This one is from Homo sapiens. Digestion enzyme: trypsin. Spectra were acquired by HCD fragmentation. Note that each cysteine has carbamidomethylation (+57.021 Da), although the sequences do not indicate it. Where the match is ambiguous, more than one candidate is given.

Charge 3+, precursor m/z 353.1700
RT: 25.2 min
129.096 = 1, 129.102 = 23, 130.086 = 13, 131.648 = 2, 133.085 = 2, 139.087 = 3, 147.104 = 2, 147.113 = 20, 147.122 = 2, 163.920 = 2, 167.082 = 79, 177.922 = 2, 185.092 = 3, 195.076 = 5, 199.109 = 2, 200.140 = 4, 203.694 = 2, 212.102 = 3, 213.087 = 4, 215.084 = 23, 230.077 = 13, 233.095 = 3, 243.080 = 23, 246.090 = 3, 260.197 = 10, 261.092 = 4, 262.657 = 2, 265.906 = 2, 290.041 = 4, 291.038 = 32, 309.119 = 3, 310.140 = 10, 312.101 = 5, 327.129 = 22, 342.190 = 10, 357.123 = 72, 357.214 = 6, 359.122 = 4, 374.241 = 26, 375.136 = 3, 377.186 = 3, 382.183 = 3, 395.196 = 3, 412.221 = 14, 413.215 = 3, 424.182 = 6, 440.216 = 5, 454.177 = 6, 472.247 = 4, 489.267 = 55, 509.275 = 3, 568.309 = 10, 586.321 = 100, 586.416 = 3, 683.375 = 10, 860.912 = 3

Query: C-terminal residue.
Lysine, written K.

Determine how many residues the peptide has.
Residue count: 9.

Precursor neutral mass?
1056.488 Da. Working: subtract the proton mass 1.00728 from the m/z, then multiply by 3.

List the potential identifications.
EMNPPDNIK, near certain

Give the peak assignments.
129.102,y1-H2O
130.086,y1-NH3
147.113,y1
185.092,internal PD-CO
212.102,internal NP
213.087,internal PD
230.077,internal DN
233.095,a2
243.080,b2-H2O
246.090,internal MN
260.197,y2
261.092,b2
310.140,internal PPD
327.129,internal PDN
342.190,y6++
357.123,b3-H2O
357.214,y3-NH3
374.241,y3
375.136,b3
424.182,internal NPPD
440.216,internal PDNI
454.177,b4-H2O
489.267,y4
568.309,y5-H2O
586.321,y5
683.375,y6

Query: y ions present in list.
y1, y2, y3, y4, y5 and y6.